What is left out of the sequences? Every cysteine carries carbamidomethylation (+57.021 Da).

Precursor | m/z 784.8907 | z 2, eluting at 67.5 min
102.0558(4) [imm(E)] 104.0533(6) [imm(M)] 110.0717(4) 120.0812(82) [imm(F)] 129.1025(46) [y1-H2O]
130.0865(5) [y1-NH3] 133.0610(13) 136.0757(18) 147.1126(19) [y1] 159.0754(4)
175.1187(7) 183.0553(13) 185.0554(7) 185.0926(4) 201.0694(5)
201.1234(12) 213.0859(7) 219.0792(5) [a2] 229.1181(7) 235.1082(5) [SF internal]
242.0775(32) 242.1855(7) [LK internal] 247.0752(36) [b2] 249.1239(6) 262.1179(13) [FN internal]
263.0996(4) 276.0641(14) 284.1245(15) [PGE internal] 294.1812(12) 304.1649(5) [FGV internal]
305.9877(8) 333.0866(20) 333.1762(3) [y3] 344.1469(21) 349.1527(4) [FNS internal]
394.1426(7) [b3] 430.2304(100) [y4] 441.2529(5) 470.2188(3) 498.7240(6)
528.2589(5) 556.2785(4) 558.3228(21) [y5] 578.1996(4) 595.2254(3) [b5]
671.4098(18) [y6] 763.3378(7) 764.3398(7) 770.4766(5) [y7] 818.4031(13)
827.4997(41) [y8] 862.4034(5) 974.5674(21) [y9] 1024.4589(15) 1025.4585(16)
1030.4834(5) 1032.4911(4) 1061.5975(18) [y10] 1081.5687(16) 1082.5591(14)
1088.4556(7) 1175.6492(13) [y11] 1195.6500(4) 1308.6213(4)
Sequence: MDFNSFGVLKPGEK
Assignment confidence: 99%
Modifications: none
Molecular formula: C71H109N17O21S
Mass error: -2.3 ppm
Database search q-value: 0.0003
Protein's organism: Clostridioides difficile

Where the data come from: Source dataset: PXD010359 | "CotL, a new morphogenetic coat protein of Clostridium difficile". Sampled organism(s): Clostridioides difficile 630. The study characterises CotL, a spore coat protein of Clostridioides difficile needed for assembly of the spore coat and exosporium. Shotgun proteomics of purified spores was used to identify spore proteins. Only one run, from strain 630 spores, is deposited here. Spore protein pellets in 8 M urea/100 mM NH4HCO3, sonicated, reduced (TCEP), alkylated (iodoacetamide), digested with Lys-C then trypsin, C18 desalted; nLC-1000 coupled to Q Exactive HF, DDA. Proteins were subjected to digestion with trypsin. Recorded with HCD fragmentation (instrument: Q Exactive HF).